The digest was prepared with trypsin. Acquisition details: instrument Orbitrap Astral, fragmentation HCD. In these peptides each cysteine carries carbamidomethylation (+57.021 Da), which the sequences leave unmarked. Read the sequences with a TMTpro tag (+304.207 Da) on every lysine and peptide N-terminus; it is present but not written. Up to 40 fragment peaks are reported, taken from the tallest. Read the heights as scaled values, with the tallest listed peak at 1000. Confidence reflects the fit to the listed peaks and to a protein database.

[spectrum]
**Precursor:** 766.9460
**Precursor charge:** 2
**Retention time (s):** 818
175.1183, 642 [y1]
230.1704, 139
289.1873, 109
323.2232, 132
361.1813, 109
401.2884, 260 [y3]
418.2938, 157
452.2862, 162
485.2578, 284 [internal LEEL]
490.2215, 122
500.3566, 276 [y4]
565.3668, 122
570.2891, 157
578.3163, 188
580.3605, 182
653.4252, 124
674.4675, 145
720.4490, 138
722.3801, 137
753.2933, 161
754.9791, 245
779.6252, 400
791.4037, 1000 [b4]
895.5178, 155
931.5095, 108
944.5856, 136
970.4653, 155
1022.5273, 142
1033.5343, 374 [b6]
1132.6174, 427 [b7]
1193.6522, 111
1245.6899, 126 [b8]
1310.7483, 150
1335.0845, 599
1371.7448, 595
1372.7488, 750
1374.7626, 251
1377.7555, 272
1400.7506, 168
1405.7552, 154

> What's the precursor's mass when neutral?
1531.877 Da; that is (m/z − 1.00728) times 2.

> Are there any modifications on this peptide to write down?
No reportable modification.

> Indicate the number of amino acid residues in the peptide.
It contains 10 residues.

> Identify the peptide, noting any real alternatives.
{"DLEELEVILR": "confident"}

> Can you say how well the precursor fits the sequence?
theoretical_mz=766.9464; error=-0.5 ppm.

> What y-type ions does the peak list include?
y1, y3 and y4.

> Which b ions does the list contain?
b4, b6, b7 and b8.

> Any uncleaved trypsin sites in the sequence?
None were missed.